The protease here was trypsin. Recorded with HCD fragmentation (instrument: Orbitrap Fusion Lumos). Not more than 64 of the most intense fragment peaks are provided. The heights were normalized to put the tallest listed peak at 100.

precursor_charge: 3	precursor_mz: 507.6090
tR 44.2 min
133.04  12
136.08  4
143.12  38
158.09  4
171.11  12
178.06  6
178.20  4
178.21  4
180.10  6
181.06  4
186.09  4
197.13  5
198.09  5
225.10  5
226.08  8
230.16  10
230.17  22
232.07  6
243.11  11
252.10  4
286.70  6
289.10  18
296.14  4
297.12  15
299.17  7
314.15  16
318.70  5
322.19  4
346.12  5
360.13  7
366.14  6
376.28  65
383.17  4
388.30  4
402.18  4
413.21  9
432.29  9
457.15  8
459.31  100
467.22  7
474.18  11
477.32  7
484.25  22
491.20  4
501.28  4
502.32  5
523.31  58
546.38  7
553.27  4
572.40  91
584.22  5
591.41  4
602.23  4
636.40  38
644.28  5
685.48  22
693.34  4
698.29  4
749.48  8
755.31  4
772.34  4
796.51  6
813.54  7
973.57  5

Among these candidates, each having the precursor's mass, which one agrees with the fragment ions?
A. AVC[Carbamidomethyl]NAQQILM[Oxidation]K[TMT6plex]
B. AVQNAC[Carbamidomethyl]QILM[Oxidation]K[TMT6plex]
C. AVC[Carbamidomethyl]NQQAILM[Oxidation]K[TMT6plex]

It is B, AVQNAC[Carbamidomethyl]QILM[Oxidation]K[TMT6plex].

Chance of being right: 99%
Fragment matches:
m/z 459.31: y2-CH4SO
m/z 572.40: y3-CH4SO
m/z 376.28: y1
m/z 523.31: y2
m/z 636.40: y3
m/z 143.12: a2
m/z 685.48: y4-CH4SO
m/z 230.17: intact tag
m/z 484.25: b5
m/z 314.15: internal QNA
m/z 133.04: immonium C(cam)
m/z 171.11: b2
m/z 474.18: internal QNAC[Carbamidomethyl]
m/z 413.21: b4
m/z 749.48: y4
m/z 813.54: y5-CH4SO
m/z 299.17: b3
m/z 467.22: b5-NH3
m/z 360.13: internal AC[Carbamidomethyl]Q
m/z 286.70: y3-CH4SO²⁺
m/z 346.12: internal NAC[Carbamidomethyl]
m/z 644.28: b6
m/z 318.70: y3²⁺
m/z 973.57: y6-CH4SO
m/z 402.18: internal C[Carbamidomethyl]QI
m/z 755.31: b7-NH3
m/z 772.34: b7